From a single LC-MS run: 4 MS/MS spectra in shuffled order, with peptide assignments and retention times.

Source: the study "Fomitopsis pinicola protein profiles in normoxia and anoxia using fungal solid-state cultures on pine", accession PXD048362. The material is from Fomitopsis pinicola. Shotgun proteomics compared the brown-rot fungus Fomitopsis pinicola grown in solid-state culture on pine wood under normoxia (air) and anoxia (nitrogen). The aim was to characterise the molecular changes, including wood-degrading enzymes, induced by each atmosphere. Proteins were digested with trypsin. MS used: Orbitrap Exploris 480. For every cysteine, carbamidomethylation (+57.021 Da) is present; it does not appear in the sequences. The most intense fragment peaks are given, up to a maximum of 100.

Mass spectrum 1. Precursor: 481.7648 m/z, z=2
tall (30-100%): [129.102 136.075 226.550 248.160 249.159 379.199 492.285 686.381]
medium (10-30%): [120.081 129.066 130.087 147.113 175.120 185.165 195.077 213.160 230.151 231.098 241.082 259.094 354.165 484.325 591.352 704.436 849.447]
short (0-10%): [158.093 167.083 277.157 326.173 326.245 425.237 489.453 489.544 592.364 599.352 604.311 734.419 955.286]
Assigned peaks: 147.113 = y1 +K | 248.160 = y2 +T | 379.199 = y3 +M | 492.285 = y4 +I | 591.352 = y5 +V | 704.436 = y6 +L | 259.094 = b2 +EE | 129.102 = y1-H2O | 130.087 = y1-NH3 | 230.151 = y2-H2O | 241.082 = b2-H2O | 354.165 = b3-H2O | 231.098 = a2 | 185.165 = int LV-CO | 213.160 = int LV | 326.245 = int LVI
ID: EELVIMTK
Reliability: 0.99
Probable co-eluting peptide: LYSDIVPR, 2+, precursor 481.77. Ions: 175.120 = y1 | 484.325 = y4 | 599.352 = y5 | 686.381 = y6 | 849.447 = y7
Elution time: 43.8 minutes

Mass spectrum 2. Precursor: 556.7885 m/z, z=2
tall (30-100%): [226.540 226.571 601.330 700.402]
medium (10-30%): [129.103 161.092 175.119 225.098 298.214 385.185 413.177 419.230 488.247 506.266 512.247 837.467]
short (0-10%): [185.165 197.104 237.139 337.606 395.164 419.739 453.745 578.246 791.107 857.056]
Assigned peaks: 175.119 = y1 +R | 488.247 = y4 +SPE | 601.330 = y5 +L | 700.402 = y6 +V | 837.467 = y7 +H | 419.230 = y7++ | 506.266 = y9++ +SS | 413.177 = b4 | 512.247 = b5 +V | 453.745 = y8-H2O++ | 395.164 = b4-H2O | 161.092 = a2 | 385.185 = a4 | 197.104 = int SH-CO | 225.098 = int SH
ID: TSSHVLSPER
Reliability: 0.99
Elution time: 12.7 minutes

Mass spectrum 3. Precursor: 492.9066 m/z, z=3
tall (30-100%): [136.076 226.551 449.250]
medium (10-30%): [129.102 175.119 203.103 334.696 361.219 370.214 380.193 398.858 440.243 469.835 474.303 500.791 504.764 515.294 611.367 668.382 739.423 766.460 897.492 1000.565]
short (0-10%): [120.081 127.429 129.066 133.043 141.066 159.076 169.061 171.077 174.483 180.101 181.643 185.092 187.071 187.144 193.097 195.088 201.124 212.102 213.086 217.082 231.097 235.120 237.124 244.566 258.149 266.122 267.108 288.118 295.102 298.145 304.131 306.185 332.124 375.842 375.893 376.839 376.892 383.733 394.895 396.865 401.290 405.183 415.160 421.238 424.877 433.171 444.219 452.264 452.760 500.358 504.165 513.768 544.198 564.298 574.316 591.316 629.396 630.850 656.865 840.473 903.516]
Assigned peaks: 175.119 = y1 +R | 361.219 = y3 +SV | 474.303 = y4 +I | 611.367 = y5 +H | 306.185 = y5++ | 668.382 = y6 +G | 334.696 = y6++ | 739.423 = y7 +A | 370.214 = y7++ | 840.473 = y8 +T | 897.492 = y9 +G | 449.250 = y9++ | 513.768 = y10++ +E | 564.298 = y11++ +T | 187.071 = b2 +EG | 440.243 = y9-H2O++ | 504.764 = y10-H2O++ | 169.061 = b2-H2O | 332.124 = b3-H2O | 433.171 = b4-H2O | 159.076 = a2 | 129.066 = int AG | 195.088 = int GH | 201.124 = int IS | 203.103 = int TE-CO | 213.086 = int TE-H2O | 231.097 = int TE | 266.122 = int AGH | 288.118 = int TEG | 136.076 = Imm-Y
ID: EGYTEGTAGHISVR
Reliability: 0.99
Probable co-eluting peptide: TDIM(ox)PHHEVLLR, 3+, precursor 492.93. Ions: 217.082 = b2 | 401.290 = y3 | 500.358 = y4 | 629.396 = y5 | 766.460 = y6 | 903.516 = y7 | 1000.565 = y8
Elution time: 23.7 minutes

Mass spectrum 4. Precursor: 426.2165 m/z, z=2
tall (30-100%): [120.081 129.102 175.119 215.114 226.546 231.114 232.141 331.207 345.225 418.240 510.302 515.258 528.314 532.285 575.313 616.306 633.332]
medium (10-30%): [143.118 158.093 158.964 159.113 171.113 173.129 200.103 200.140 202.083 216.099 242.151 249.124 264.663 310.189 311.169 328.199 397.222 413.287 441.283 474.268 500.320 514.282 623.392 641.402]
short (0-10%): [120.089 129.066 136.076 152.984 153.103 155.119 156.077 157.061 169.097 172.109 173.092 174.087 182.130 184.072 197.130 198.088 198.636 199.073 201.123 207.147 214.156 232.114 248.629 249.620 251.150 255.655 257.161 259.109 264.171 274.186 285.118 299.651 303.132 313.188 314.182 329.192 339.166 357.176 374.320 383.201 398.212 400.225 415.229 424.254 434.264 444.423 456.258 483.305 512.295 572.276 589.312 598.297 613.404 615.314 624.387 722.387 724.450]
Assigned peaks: 175.119 = y1 +R | 274.186 = y2 +V | 345.225 = y3 +A | 474.268 = y4 +E | 575.313 = y5 +T | 722.387 = y6 +F | 158.093 = y1-NH3 | 257.161 = y2-NH3 | 328.199 = y3-NH3 | 456.258 = y4-H2O | 259.109 = b2-H2O | 249.124 = a2 | 120.081 = Imm-F
ID: EFTEAVR
Reliability: 0.99
Probable co-eluting peptide: KAQISITNSVGR, 3+, precursor 425.25. Ions: 200.140 = b2 | 232.141 = y2 | 331.207 = y3 | 418.240 = y4 | 441.283 = b4 | 528.314 = b5 | 532.285 = y5 | 633.332 = y6 | 641.402 = b6
Elution time: 22.3 minutes